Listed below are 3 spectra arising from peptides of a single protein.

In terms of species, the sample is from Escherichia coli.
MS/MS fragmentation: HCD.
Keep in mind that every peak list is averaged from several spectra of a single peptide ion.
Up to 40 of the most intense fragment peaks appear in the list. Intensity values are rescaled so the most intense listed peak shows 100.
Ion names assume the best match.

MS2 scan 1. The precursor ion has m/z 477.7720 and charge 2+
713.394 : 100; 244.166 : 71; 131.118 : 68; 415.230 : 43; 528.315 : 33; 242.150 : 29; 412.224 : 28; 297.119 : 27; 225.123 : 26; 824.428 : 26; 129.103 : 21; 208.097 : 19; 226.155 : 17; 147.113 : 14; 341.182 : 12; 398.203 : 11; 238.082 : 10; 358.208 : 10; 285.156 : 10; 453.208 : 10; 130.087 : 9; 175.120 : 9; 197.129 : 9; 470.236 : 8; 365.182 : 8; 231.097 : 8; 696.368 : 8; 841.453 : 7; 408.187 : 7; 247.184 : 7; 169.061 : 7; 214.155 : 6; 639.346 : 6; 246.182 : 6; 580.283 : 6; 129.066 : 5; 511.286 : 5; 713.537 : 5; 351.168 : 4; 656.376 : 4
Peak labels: 147.113 [y1] | 244.166 [y2] | 358.208 [y3] | 415.230 [y4] | 528.315 [y5] | 656.376 [y6] | 713.394 [y7] | 841.453 [y8] | 242.150 [b2] | 129.103 [y1-H2O] | 130.087 [y1-NH3] | 226.155 [y2-H2O] | 341.182 [y3-NH3] | 398.203 [y4-NH3] | 511.286 [y5-NH3] | 639.346 [y6-NH3] | 696.368 [y7-NH3] | 824.428 [y8-NH3] | 225.123 [b2-NH3] | 214.155 [a2] | 285.156 [int. LGN]
What it could be:
* LQGQLGNPK, probability 99%

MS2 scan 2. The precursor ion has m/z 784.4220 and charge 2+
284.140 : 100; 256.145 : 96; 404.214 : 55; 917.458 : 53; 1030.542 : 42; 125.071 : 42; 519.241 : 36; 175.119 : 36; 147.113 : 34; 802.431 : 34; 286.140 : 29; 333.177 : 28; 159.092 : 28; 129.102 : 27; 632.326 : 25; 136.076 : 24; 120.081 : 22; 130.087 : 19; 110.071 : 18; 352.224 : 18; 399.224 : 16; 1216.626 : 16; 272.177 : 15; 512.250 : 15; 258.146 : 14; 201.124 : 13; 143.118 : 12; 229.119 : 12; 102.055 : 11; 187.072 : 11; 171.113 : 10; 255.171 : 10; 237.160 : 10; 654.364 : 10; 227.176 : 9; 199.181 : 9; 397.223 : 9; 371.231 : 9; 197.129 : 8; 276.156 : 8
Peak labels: 147.113 [y1] | 276.156 [y2] | 333.177 [y3] | 404.214 [y4] | 519.241 [y5] | 632.326 [y6] | 802.431 [y8] | 917.458 [y9] | 1030.542 [y10] | 1216.626 [y11] | 255.171 [b2] | 352.224 [b3] | 129.102 [y1-H2O] | 130.087 [y1-NH3] | 258.146 [y2-H2O] | 237.160 [b2-H2O] | 227.176 [a2] | 143.118 [int. GL-CO] | 171.113 [int. GL] | 187.072 [int. DA] | 201.124 [int. ID-CO] | 229.119 [int. ID] | 256.145 [int. PW-CO] | 284.140 [int. PW] | 286.140 [int. IDG] | 397.223 [int. LPW] | 399.224 [int. IDGL] | 512.250 [int. PWID] | 102.055 [Imm-E] | 159.092 [Imm-W]
What it could be:
* (fo)-LLPWIDGLLDAGEK, probability 99%

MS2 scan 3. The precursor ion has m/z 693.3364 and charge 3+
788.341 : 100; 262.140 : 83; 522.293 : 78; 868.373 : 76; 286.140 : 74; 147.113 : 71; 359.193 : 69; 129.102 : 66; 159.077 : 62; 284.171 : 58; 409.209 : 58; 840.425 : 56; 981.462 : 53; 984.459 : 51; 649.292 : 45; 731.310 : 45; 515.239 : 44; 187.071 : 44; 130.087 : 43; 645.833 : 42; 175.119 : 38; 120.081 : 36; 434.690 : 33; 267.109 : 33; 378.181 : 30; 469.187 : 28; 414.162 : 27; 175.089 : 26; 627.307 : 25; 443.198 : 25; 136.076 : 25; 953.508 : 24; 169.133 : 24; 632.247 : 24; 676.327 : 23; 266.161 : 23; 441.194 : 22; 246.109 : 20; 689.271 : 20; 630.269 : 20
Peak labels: 147.113 [y1] | 378.181 [y3] | 515.239 [y4] | 630.269 [y5] | 731.310 [y6] | 868.373 [y7] | 434.690 [y7(2+)] | 981.462 [y8] | 645.833 [y11(2+)] | 469.187 [b4] | 632.247 [b5] | 689.271 [b6] | 788.341 [b7] | 443.198 [b8(2+)] | 984.459 [b9] | 129.102 [y1-H2O] | 130.087 [y1-NH3] | 175.089 [a2] | 441.194 [a4] | 267.109 [int. EH] | 136.076 [Imm-Y]
What it could be:
* MAEHYGVPVILHTDHC(cam)AK, probability 99%

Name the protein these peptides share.
Fructose-bisphosphate aldolase class 2 (fbaA, P0AB71).

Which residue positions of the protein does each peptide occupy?
MAEHYGVPVILHTDHCAK (97-114), LLPWIDGLLDAGEK (116-129), LQGQLGNPK (311-319).

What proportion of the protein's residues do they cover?
41 of its 359 residues (11%).